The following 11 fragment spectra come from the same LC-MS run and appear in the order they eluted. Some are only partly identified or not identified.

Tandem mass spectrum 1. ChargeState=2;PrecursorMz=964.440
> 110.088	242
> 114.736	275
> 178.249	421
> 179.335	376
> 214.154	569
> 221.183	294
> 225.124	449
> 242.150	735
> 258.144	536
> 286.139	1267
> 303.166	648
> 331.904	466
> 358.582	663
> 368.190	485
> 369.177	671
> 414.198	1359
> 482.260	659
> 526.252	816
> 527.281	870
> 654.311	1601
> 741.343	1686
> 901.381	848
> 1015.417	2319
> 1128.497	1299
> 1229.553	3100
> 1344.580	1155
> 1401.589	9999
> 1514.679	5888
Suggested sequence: N[Deamidated]GLQLGDTLNC[Carbamidomethyl]SGAESYK
Probability: 95%
Not ruled out: nothing close
Modifications: deamidation on N1 and carbamidomethylation on C11; From protein: Catabolite control protein A (ccpA, P67655); Residues the ladder does not order: N1-L3, G13-A14, E15-K18
Fragment assignments: 214.154 -> int(LQ-CO); 242.150 -> int(LQ); 258.144 -> a(3); 286.139 -> b(3); 414.198 -> b(4); 526.252 -> y(4); 527.281 -> b(5); 654.311 -> y(6); 741.343 -> y(7); 901.381 -> y(8); 1015.417 -> y(9); 1128.497 -> y(10); 1229.553 -> y(11); 1344.580 -> y(12); 1401.589 -> y(13); 1514.679 -> y(14)

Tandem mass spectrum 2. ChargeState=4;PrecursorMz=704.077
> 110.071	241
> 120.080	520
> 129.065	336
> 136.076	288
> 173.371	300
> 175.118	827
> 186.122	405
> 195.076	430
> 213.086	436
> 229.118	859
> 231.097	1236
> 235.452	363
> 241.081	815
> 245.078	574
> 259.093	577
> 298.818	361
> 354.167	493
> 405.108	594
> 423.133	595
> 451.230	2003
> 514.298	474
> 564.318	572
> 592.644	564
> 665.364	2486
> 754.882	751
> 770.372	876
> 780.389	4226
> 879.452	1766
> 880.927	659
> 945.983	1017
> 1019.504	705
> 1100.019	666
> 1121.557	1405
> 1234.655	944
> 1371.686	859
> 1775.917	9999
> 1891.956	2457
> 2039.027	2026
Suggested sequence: EELDEC[Carbamidomethyl]FDPK[Acetyl]HHLNQVDTIFER
Probability: 85%
Not ruled out: nothing close
Modifications: carbamidomethylation on C6 and acetylation on K10; From protein: Adenylosuccinate lyase (purB, Q99SX9); Residues the ladder does not order: L3-C6, P9-K10, N14-Q15, F20-E21
Fragment assignments: 110.071 -> Imm-H; 120.080 -> Imm-F; 175.118 -> y(1); 213.086 -> int(DP); 229.118 -> int(LD); 231.097 -> a(2); 241.081 -> b(2)-H2O; 245.078 -> int(DE); 259.093 -> b(2); 354.167 -> b(3)-H2O; 405.108 -> int(DEC[Carbamidomethyl]); 423.133 -> int(C[Carbamidomethyl]FD); 451.230 -> y(3); 564.318 -> y(4); 592.644 -> y(14)^3; 665.364 -> y(5); 754.882 -> y(12)^2; 780.389 -> y(6); 879.452 -> y(7); 945.983 -> y(15)^2; 1019.504 -> y(16)^2; 1121.557 -> y(9); 1234.655 -> y(10); 1371.686 -> y(11); 1775.917 -> y(14)

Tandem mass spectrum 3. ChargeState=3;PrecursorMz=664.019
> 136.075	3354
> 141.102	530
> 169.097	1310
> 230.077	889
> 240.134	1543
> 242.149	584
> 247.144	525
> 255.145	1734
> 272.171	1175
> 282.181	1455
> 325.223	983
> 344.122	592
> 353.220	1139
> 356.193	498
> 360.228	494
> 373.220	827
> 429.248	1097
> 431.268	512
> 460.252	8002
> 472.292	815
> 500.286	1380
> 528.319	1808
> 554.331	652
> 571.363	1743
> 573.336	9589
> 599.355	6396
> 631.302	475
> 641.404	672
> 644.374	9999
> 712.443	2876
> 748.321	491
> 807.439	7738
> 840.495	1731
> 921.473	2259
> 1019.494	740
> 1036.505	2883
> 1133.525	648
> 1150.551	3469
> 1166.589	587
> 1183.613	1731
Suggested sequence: APAIFVIQNN[Deamidated]NYAISTPR
Probability: 80%
Not ruled out: APAIFVIQNNN[Deamidated]YAISTPR 15%
From protein: Pyruvate dehydrogenase E1 component subunit alpha (pdhA, P60089)
Fragment assignments for the first candidate: 136.075 -> Imm-Y; 141.102 -> a(2); 169.097 -> b(2); 230.077 -> int(NN[Deamidated]); 240.134 -> b(3); 242.149 -> int(IQ); 247.144 -> int(FV); 255.145 -> y(2)-NH3; 272.171 -> y(2); 282.181 -> int(PAI); 325.223 -> a(4); 344.122 -> int(NN[Deamidated]N); 353.220 -> b(4); 356.193 -> y(3)-NH3; 360.228 -> int(IFV); 373.220 -> y(3); 429.248 -> int(PAIF); 431.268 -> int(AIFV); 460.252 -> y(4); 472.292 -> a(5); 500.286 -> b(5); 528.319 -> int(PAIFV); 571.363 -> a(6); 573.336 -> y(5); 599.355 -> b(6); 631.302 -> y(11)-NH3^2; 641.404 -> int(PAIFVI); 644.374 -> y(6); 712.443 -> b(7); 807.439 -> y(7); 840.495 -> b(8); 921.473 -> y(8); 1036.505 -> y(9); 1133.525 -> y(10)-NH3; 1150.551 -> y(10); 1166.589 -> b(11)-NH3; 1183.613 -> b(11)

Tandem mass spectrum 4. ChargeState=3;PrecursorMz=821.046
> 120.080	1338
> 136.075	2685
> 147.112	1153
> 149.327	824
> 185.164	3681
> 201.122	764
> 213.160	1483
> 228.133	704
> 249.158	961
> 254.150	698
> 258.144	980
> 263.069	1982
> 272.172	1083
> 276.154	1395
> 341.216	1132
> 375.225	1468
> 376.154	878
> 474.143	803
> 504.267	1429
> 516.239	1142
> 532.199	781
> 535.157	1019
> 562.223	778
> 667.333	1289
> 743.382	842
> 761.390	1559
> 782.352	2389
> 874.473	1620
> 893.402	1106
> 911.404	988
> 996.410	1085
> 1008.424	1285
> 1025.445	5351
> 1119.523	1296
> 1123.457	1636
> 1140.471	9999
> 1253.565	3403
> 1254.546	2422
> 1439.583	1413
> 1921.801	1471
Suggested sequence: IVQSFDALM[Oxidation]DALDNEDYEVEK via the M+1 peak
Probability: 99%
Not ruled out: nothing close
Modifications: oxidation on M9; Residues the ladder does not order: I1-V2, S4-A7, M9-A11
Fragment assignments: 120.080 -> Imm-F; 136.075 -> Imm-Y; 147.112 -> y(1); 185.164 -> a(2); 213.160 -> b(2); 228.133 -> int(VQ); 258.144 -> y(2)-H2O; 263.069 -> int(M[Oxidation]D); 276.154 -> y(2); 341.216 -> b(3); 375.225 -> y(3); 376.154 -> int(LM[Oxidation]D); 504.267 -> y(4); 562.223 -> y(9)-NH3^2; 667.333 -> y(5); 743.382 -> b(7)-H2O; 761.390 -> b(7); 782.352 -> y(6); 874.473 -> b(8); 893.402 -> y(7)-H2O; 911.404 -> y(7); 1008.424 -> y(8)-NH3; 1025.445 -> y(8); 1119.523 -> b(10)-NH3; 1123.457 -> y(9)-NH3; 1140.471 -> y(9); 1253.565 -> y(10)

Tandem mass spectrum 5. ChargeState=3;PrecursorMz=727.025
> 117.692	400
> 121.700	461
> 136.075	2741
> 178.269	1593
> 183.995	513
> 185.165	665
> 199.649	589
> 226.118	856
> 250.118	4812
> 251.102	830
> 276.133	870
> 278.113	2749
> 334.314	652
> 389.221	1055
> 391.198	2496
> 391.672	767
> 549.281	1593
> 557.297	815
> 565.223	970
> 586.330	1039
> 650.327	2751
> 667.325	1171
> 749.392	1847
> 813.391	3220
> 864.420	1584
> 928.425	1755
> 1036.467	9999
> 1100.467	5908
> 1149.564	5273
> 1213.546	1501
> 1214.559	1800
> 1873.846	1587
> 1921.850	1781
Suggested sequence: NYIFGALSVLGDDYTNM[Oxidation]LR via the M+1 peak
Probability: 90%
Not ruled out: nothing close
Modifications: oxidation on M17; Residues the ladder does not order: N1-Y2, F4-V9, G11-D12, N16-R19
Fragment assignments: 136.075 -> Imm-Y; 250.118 -> a(2); 276.133 -> int(FGA); 278.113 -> b(2); 391.198 -> b(3); 549.281 -> y(4); 586.330 -> y(5)-CH4SO; 650.327 -> y(5); 749.392 -> y(6)-CH4SO; 813.391 -> y(6); 864.420 -> y(7)-CH4SO; 928.425 -> y(7); 1036.467 -> y(9)-CH4SO; 1100.467 -> y(9); 1213.546 -> y(10); 1214.559 -> y(10) isotope; 1873.846 -> b(17)-NH3

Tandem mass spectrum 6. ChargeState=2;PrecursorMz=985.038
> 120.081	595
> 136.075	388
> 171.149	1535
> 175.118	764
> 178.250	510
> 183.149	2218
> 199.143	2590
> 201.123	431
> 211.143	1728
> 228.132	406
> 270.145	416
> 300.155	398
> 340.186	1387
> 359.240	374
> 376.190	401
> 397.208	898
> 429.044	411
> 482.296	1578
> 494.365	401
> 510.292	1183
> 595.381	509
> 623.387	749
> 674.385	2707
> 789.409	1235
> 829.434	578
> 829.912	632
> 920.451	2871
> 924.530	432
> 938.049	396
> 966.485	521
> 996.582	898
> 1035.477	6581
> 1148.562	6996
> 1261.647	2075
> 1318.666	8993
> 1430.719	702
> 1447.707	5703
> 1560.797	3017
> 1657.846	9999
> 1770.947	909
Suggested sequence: VVLPLEGLIDMDK[Acetyl]EISR
Probability: 90%
Not ruled out: nothing close
Modifications: acetylation on K13; From protein: Valine--tRNA ligase (valS, Q931Q1); Residues the ladder does not order: K13-S16
Fragment assignments: 171.149 -> a(2); 175.118 -> y(1); 183.149 -> int(LP-CO); 199.143 -> b(2); 201.123 -> int(IS); 211.143 -> int(LP); 300.155 -> int(K[Acetyl]E); 340.186 -> int(PLE); 397.208 -> int(PLEG); 510.292 -> int(PLEGL); 674.385 -> y(5); 789.409 -> y(6); 829.434 -> y(14)^2; 920.451 -> y(7); 1035.477 -> y(8); 1148.562 -> y(9); 1261.647 -> y(10); 1318.666 -> y(11); 1447.707 -> y(12); 1560.797 -> y(13); 1657.846 -> y(14)

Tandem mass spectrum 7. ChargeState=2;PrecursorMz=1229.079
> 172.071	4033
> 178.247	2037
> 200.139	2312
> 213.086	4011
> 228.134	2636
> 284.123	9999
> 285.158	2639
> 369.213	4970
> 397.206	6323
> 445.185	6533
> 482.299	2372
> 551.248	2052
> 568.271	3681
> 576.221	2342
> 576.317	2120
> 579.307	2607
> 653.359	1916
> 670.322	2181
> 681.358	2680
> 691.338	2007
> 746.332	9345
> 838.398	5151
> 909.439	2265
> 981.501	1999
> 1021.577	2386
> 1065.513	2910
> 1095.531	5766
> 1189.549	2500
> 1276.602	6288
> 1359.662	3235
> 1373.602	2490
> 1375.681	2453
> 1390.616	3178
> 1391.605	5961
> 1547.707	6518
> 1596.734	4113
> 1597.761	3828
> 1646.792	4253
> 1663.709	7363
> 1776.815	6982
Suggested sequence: GNLPDAILC[Carbamidomethyl]ISDEEAIGIMHSAM
Probability: 90%
Not ruled out: nothing close
Modifications: carbamidomethylation on C9; From protein: Catabolite control protein A (ccpA, P67655); Peptide ends: one end was not made by the enzyme; Residues the ladder does not order: G1-N2, P4-A6, C9-I10, S11-I16, G17-I18, H20-M23
Fragment assignments: 172.071 -> b(2); 284.123 -> int(PDA); 285.158 -> b(3); 397.206 -> int(LPDA); 445.185 -> y(4); 551.248 -> b(6)-NH3; 568.271 -> b(6); 576.221 -> y(5); 653.359 -> a(7); 670.322 -> int(PDAILC[Carbamidomethyl]); 681.358 -> b(7); 746.332 -> y(7); 1390.616 -> y(13); 1663.709 -> y(15); 1776.815 -> y(16)

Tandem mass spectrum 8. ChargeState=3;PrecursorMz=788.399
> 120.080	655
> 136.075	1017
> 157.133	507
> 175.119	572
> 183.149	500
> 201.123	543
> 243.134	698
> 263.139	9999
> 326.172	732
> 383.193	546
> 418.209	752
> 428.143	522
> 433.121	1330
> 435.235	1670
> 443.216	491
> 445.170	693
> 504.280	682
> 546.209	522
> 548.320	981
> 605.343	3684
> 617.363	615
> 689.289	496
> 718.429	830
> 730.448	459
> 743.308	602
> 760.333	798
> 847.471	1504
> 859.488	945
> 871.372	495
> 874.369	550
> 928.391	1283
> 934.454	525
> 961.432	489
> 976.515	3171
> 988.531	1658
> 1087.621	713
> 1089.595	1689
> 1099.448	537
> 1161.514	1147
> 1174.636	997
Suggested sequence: ALEEMTTNAEAILEELGLPYR
Probability: 99%
Not ruled out: nothing close
Modifications: none; From protein: Serine--tRNA ligase (serS, P61083); Peptide ends: one end was not made by the enzyme; Residues the ladder does not order: A1-E4, M5-A9, E10-A11, P19-Y20
Fragment assignments: 136.075 -> Imm-Y; 157.133 -> a(2); 175.119 -> y(1); 418.209 -> y(3)-NH3; 435.235 -> y(3); 443.216 -> b(4); 548.320 -> y(4); 605.343 -> y(5); 718.429 -> y(6); 847.471 -> y(7); 961.432 -> b(9); 976.515 -> y(8); 1089.595 -> y(9); 1161.514 -> b(11)

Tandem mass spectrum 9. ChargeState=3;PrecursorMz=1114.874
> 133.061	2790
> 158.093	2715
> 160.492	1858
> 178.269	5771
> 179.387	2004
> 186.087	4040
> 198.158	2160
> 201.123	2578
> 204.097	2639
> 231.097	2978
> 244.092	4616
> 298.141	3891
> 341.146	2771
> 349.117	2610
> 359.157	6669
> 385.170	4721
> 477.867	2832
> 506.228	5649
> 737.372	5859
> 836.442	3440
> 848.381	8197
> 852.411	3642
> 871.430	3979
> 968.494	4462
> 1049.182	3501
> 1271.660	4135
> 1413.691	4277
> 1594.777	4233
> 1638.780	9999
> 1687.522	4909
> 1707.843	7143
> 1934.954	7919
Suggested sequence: TEQFVDGAPLSPAEIQEEISHYLLDIENAN
Probability: 60%
Not ruled out: nothing close
Fragment assignments: 133.061 -> y(1); 186.087 -> y(2)-H2O; 204.097 -> y(2); 231.097 -> b(2); 244.092 -> int(DGA); 298.141 -> int(PAE); 341.146 -> b(3)-H2O; 359.157 -> b(3); 385.170 -> int(SPAE); 506.228 -> b(4); 848.381 -> b(8)

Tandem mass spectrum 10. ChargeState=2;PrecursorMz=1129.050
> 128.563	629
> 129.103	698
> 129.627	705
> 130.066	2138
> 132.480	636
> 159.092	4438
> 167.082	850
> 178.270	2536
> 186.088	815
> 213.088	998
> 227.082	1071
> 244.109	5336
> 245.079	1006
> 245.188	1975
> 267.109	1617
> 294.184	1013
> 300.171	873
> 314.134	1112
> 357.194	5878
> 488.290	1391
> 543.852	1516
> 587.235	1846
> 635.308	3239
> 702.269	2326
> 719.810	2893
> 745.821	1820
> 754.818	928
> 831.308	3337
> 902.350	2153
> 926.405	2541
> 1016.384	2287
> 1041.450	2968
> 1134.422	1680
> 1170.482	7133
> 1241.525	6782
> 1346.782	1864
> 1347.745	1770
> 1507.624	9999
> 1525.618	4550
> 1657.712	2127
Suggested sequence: EPLPDTGSEDEANTSLIWGLL
Probability: 90%
Not ruled out: nothing close
Modifications: none; From protein: Clumping factor A (clfA, Q932C5); Peptide ends: one end was not made by the enzyme; Residues the ladder does not order: E1-E9, N13-I17, W18-G19
Fragment assignments: 159.092 -> Imm-W; 245.188 -> y(2); 314.134 -> int(PDT); 357.194 -> int(IWG); 488.290 -> y(4); 587.235 -> int(PDTGSE); 635.308 -> b(6)-H2O; 926.405 -> b(9); 1041.450 -> b(10); 1170.482 -> b(11); 1241.525 -> b(12); 1525.618 -> b(15)-H2O

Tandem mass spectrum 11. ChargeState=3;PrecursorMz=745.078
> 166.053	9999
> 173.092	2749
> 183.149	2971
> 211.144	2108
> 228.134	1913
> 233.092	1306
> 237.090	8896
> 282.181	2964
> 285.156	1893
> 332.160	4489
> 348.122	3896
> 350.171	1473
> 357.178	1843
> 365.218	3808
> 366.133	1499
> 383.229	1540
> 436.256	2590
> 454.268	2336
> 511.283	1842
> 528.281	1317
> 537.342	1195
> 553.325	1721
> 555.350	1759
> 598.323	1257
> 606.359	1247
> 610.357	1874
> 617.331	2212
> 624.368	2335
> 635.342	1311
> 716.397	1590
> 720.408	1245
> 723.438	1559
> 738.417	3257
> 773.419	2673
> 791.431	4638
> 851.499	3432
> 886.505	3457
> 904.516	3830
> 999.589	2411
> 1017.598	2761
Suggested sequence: YSVLTAVGLLPIATAGINIEAM[Oxidation]
Probability: 90%
Not ruled out: nothing close
Modifications: oxidation on M22; From protein: Glucose-6-phosphate isomerase (pgi, P64194); Peptide ends: one end was not made by the enzyme; Residues the ladder does not order: Y1-V3, L4-A6, V7-G8, P11-I19
Fragment assignments: 166.053 -> y(1); 173.092 -> y(2)-CH4SO; 183.149 -> int(LP-CO); 211.144 -> int(LP); 228.134 -> int(IN); 233.092 -> b(2)-H2O; 237.090 -> y(2); 282.181 -> int(PIA); 285.156 -> int(GIN); 332.160 -> b(3)-H2O; 348.122 -> y(3)-H2O; 350.171 -> b(3); 357.178 -> int(NIE); 366.133 -> y(3); 383.229 -> int(PIAT); 454.268 -> int(PIATA); 511.283 -> int(PIATAG); 617.331 -> b(6)-H2O; 635.342 -> b(6); 716.397 -> b(7)-H2O; 773.419 -> b(8)-H2O; 791.431 -> b(8); 886.505 -> b(9)-H2O; 904.516 -> b(9); 999.589 -> b(10)-H2O; 1017.598 -> b(10)

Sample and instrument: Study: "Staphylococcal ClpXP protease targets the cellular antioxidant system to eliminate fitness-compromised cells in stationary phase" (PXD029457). Taxon: Staphylococcus aureus. For digestion, trypsin was used. The mass spectrometer was Orbitrap Fusion Lumos.